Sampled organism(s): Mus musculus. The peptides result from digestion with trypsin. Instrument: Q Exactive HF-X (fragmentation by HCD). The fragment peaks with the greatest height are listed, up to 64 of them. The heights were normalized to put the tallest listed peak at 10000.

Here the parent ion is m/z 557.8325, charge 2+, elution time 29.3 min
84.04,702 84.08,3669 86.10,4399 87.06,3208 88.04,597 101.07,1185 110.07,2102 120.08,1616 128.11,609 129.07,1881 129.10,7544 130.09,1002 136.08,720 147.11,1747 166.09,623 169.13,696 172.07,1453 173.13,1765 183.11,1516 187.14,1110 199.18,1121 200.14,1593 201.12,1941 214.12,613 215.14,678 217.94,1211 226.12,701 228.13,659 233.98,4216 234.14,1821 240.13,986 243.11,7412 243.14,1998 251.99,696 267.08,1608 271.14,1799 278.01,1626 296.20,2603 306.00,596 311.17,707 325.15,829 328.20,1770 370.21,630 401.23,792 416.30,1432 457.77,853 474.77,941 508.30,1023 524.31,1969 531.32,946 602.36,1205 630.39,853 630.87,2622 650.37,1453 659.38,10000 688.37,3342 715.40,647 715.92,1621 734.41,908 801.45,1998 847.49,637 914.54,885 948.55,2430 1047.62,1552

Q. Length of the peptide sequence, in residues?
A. 10 residues in total.

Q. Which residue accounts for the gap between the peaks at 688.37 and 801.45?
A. The residue mass of leucine or isoleucine (L/I) is 113.08, which matches the gap of 113.08.

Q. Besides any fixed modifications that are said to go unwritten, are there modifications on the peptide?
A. No, none.

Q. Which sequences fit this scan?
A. VTLLEANRAK, 99%

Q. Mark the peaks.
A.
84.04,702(imm E-H2O) 84.08,3669(imm K-NH3) 86.10,4399(imm L/I) 87.06,3208(imm N) 88.04,597(unassigned) 101.07,1185(unassigned) 110.07,2102(unassigned) 120.08,1616(unassigned) 128.11,609(unassigned) 129.07,1881(unassigned) 129.10,7544(y(1)-H2O) 130.09,1002(y(1)-NH3) 136.08,720(unassigned) 147.11,1747(y(1)) 166.09,623(unassigned) 169.13,696(unassigned) 172.07,1453(unassigned) 173.13,1765(a(2)) 183.11,1516(b(2)-H2O) 187.14,1110(unassigned) 199.18,1121(unassigned) 200.14,1593(y(2)-H2O) 201.12,1941(b(2)) 214.12,613(unassigned) 215.14,678(unassigned) 217.94,1211(unassigned) 226.12,701(unassigned) 228.13,659(unassigned) 233.98,4216(unassigned) 234.14,1821(unassigned) 240.13,986(unassigned) 243.11,7412(unassigned) 243.14,1998(unassigned) 251.99,696(unassigned) 267.08,1608(unassigned) 271.14,1799(unassigned) 278.01,1626(unassigned) 296.20,2603(b(3)-H2O) 306.00,596(unassigned) 311.17,707(unassigned) 325.15,829(unassigned) 328.20,1770(unassigned) 370.21,630(unassigned) 401.23,792(y(7)^2) 416.30,1432(unassigned) 457.77,853(y(8)^2) 474.77,941(unassigned) 508.30,1023(y(9)^2) 524.31,1969(unassigned) 531.32,946(unassigned) 602.36,1205(unassigned) 630.39,853(unassigned) 630.87,2622(unassigned) 650.37,1453(unassigned) 659.38,10000(unassigned) 688.37,3342(y(6)) 715.40,647(unassigned) 715.92,1621(unassigned) 734.41,908(unassigned) 801.45,1998(y(7)) 847.49,637(unassigned) 914.54,885(y(8)) 948.55,2430(unassigned) 1047.62,1552(unassigned)
Further peaks fit a co-eluting peptide: AGNLGGGVVTIERSKSK, charge 3, m/z 558.32; its peaks: b(2) 129.07, y(2) 234.14, b(3) 243.11, y(7) 847.49, y(8) 948.55, y(9) 1047.62